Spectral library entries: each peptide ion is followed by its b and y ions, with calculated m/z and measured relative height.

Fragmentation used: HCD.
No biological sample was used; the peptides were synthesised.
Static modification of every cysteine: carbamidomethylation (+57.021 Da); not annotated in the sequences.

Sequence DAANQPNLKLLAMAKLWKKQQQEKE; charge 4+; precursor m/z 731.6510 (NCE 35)
148.060   250 "y1"
187.071   999 "b2"
258.108   180 "b3"
276.155   150 "y2"
372.151   90 "b4"
405.198   50 "y3"
500.210   50 "b5"
523.285   20 "y8 2+"
533.257   30 "y4"
582.650   20 "y14 3+"
616.325   60 "y9 2+"
620.345   20 "y15 3+"
661.315   40 "y5"
672.867   40 "y10 2+"
700.738   10 "y17 3+"
736.915   50 "y11 2+"
772.433   60 "y12 2+"
776.447   20 "y19 3+"
789.374   60 "y6"
808.798   230 "y20 3+"
837.953   100 "y13 2+"
840.469   40 "b22 3+"
873.472   150 "y14 2+"
889.499   40 "y22 3+"
917.469   120 "y7"
930.014   90 "y15 2+"
986.556   140 "y16 2+"
1045.564   60 "y8"
1050.604   50 "y17 2+"
1065.569   20 "b10"
1107.146   30 "y18 2+"
1164.167   20 "y19 2+"
1212.693   100 "y20 2+"
1231.643   60 "y9"
1344.727   30 "y10"

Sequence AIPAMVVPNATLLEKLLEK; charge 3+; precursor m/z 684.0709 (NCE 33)
147.113   80 "y1"
185.128   70 "b2"
276.155   50 "y2"
282.181   10 "b3"
389.239   40 "y3"
436.776   40 "y7 2+"
493.318   40 "y8 2+"
502.324   40 "y4"
543.842   40 "y9 2+"
579.361   10 "y10 2+"
630.419   70 "y5"
636.382   40 "y11 2+"
684.909   999 "y12 2+"
734.443   290 "y13 2+"
759.461   110 "y6"
783.977   70 "y14 2+"
849.497   150 "y15 2+"
872.545   200 "y7"
885.016   70 "y16 2+"
933.542   40 "y17 2+"
985.629   120 "y8"
1086.677   100 "y9"
1157.714   40 "y10"
1271.757   30 "y11"
1368.810   330 "y12"
1467.878   20 "y13"

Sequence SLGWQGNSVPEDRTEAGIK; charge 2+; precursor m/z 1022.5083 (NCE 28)
147.113   80 "y1"
258.145   60 "b3"
317.218   100 "y3"
388.255   130 "y4"
572.283   80 "b5"
774.447   130 "y7"
800.900   120 "y15 2+"
830.379   80 "b8"
889.474   80 "y8"
922.450   340 "y17 2+"
929.448   100 "b9"
949.456   60 "b18 2+"
978.992   80 "y18 2+"
1115.569   999 "y10"
1214.638   60 "y11"
1270.570   60 "b12"
1301.670   120 "y12"
1415.713   60 "y13"
1472.734   260 "y14"
1600.792   110 "y15"
1656.761   120 "b15"
1727.798   60 "b16"

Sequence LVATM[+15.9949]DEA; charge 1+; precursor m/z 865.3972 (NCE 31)
213.160   999 "b2"
219.098   74 "y2"
284.197   518 "b3"
334.124   234 "y3"
385.245   395 "b4"
481.160   987 "y4"
532.280   173 "b5"
582.208   839 "y5"
647.307   370 "b6"
653.245   345 "y6"
752.313   86 "y7"
776.349   123 "b7"

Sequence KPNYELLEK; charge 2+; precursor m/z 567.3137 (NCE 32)
147.113   569 "y1"
226.155   130 "b2"
276.155   340 "y2"
316.656   20 "b5 2+"
340.198   40 "b3"
389.239   140 "y3"
502.324   170 "y4"
503.261   430 "b4"
631.366   100 "y5"
632.304   210 "b5"
745.388   390 "b6"
794.429   210 "y6"
858.472   400 "b7"
908.472   340 "y7"
987.515   280 "b8"
1005.525   999 "y8"

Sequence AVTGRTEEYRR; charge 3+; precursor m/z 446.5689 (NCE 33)
171.113   197 "b2"
175.119   540 "y1"
247.645   704 "y3 2+"
312.167   115 "y4 2+"
427.212   49 "y6 2+"
485.283   33 "b5"
494.283   33 "y3"
505.262   16 "y7 2+"
533.773   131 "y8 2+"
582.294   65 "b10 2+"
584.297   999 "y9 2+"
623.326   33 "y4"
633.831   213 "y10 2+"
715.373   115 "b7"
844.416   229 "b8"

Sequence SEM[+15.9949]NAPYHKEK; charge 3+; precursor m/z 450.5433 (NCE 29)
147.113   210 "y1"
217.082   659 "b2"
271.158   40 "y4 2+"
276.155   170 "y2"
364.117   50 "b3"
401.216   669 "y6 2+"
404.250   290 "y3"
436.735   340 "y7 2+"
478.160   40 "b4"
493.756   250 "y8 2+"
541.309   440 "y4"
549.197   120 "b5"
567.274   909 "y9 2+"
631.795   130 "y10 2+"
704.373   190 "y5"
801.425   999 "y6"
872.462   220 "y7"
986.505   80 "y8"

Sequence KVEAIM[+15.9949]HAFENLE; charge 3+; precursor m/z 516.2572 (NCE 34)
148.060   999 "y1"
228.171   70 "b2"
261.145   130 "y2"
357.213   50 "b3"
413.218   160 "b7 2+"
428.250   50 "b4"
448.737   310 "b8 2+"
522.271   250 "b9 2+"
541.334   40 "b5"
586.792   330 "b10 2+"
643.814   519 "b11 2+"
688.370   30 "b6"
700.356   40 "b12 2+"
825.429   20 "b7"
859.394   10 "y7"
896.466   40 "b8"

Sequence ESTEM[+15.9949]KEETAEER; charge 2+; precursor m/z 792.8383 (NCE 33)
175.119   309 "y1"
304.162   617 "y2"
318.130   103 "b3"
433.204   118 "y3"
447.172   132 "b4"
496.238   103 "y8 2+"
504.241   147 "y4"
569.756   382 "y9 2+"
605.289   397 "y5"
634.277   118 "y10 2+"
684.801   382 "y11 2+"
728.317   309 "y12 2+"
734.332   617 "y6"
863.374   999 "y7"
991.469   735 "y8"
1138.505   191 "y9"

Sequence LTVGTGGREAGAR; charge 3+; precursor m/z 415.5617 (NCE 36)
175.119   390 "y1"
215.139   200 "b2"
246.156   20 "y2"
303.178   80 "y3"
330.183   20 "y6 2+"
358.694   30 "y7 2+"
374.215   260 "y4"
387.204   120 "y8 2+"
437.728   130 "y9 2+"
466.239   859 "y10 2+"
503.257   200 "y5"
515.773   999 "y11 2+"
535.783   10 "b12 2+"
566.297   569 "y12 2+"
773.401   10 "y8"
874.449   60 "y9"
931.470   20 "y10"

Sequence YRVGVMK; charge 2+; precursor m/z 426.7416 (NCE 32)
147.113   470 "y1"
278.153   220 "y2"
320.172   70 "b2"
419.240   20 "b3"
434.243   30 "y4"
476.262   290 "b4"
533.312   40 "y5"
575.330   999 "b5"
689.413   10 "y6"
706.370   440 "b6"

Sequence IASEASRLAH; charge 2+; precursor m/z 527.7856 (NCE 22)
156.077   939 "y1"
185.128   300 "b2"
227.114   160 "y2"
272.160   80 "b3"
435.725   809 "y8 2+"
471.244   460 "y9 2+"
472.240   270 "b5"
654.368   170 "y6"
783.411   140 "y7"
828.457   180 "b8"
870.443   799 "y8"
899.495   999 "b9"
941.480   120 "y9"